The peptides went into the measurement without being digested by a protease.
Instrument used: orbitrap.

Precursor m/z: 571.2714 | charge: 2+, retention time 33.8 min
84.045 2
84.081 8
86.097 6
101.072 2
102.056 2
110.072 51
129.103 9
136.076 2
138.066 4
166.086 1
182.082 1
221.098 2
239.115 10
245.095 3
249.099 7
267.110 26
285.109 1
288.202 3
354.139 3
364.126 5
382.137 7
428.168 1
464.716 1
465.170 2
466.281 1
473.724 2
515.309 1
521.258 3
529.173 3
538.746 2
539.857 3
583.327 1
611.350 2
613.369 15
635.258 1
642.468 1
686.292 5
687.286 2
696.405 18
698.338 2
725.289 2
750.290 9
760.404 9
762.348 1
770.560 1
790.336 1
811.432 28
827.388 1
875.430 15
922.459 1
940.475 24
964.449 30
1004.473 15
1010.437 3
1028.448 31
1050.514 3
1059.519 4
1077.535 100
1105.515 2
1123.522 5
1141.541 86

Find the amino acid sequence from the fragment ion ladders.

The precursor is at m/z 571.2714, its charge is 2+, and its neutral mass is 1140.528 Da.

From a start of water plus a proton (19.018), the y ions read from the C-terminal end:
y2 288.202: +269.184 = a mass that would fit L/I + R
y 613.369: +325.167 = a gap, not read here
y 760.404: +147.035 = M(+15.99)
y 875.430: +115.026 = D
y 1004.473: +129.043 = E
What is left from the last y ion to MH+: 137.06 = H

b series, N-terminal residue first, counted from a proton (1.007):
b2 267.110: +266.103 = a mass that would fit E + H
b3 382.137: +115.027 = D
b4 529.173: +147.036 = M(+15.99)
b6 725.289: +196.116 = a mass that would fit P + V
b8 1010.437: +285.148 = a mass that would fit E + R, or V + W
From the end of the b ladder to the whole peptide (MH+, less water): 113.09 = L/I

Joining the ladders at b 725.289 and y 288.202: 129.05 = E
Joining the ladders at b 1010.437 and y 288.202: 156.10 = R

That gives HEDM(ox){196.116}ERL; these steps do not settle the rest. I and L are not distinguished.

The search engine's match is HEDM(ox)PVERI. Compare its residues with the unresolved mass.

Gap 196.116 -> PV (196.121)
Total: 1140.523 Da calculated, 1140.528 Da from the precursor.

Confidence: secure
Peak identities:
  84.045 imm E-H2O
  86.097 imm L/I
  102.056 imm E
  110.072 imm H
  239.115 a2
  249.099 b2-H2O
  267.110 b2
  288.202 y2
  354.139 a3
  364.126 b3-H2O
  382.137 b3
  529.173 b4
  613.369 y5
  696.405 y6-CH4SO
  725.289 b6
  760.404 y6
  790.336 b7-CH4SO
  811.432 y7-CH4SO
  875.430 y7
  940.475 y8-CH4SO
  1004.473 y8
  1010.437 b8